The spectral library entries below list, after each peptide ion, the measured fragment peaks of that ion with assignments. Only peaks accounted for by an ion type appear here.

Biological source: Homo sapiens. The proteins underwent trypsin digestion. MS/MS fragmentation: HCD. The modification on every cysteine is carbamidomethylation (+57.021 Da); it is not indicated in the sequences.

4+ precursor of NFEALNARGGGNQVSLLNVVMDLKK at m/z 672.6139
1358.806   10 [y12] | 1259.739   86 [y11] | 1242.725   14 [y11-17] | 1172.709   23 [y10] | 1059.623   56 [y9] | 946.539   100 [y8] | 929.513   12 [y8-17] | 832.499   39 [y7] | 809.438   13 [y23^3+] | 766.425   10 [y22^3+] |
749.365   8 [b15-18^2+] | 733.428   75 [y6] | 665.320   11 [b13^2+] | 634.363   35 [y5] | 630.373   9 [y11^2+] | 503.318   15 [y4] | 391.160   23 [b3] | 388.293   14 [y3] | 374.134   11 [b3-17] | 327.202   16 [internal LNV] |
262.118   34 [b2] | 245.092   18 [b2-17] | 234.124   95 [a2] | 228.134   16 [internal LN] | 214.118   13 [internal NV] | 201.087   9 [internal EA]
Confidence: 99%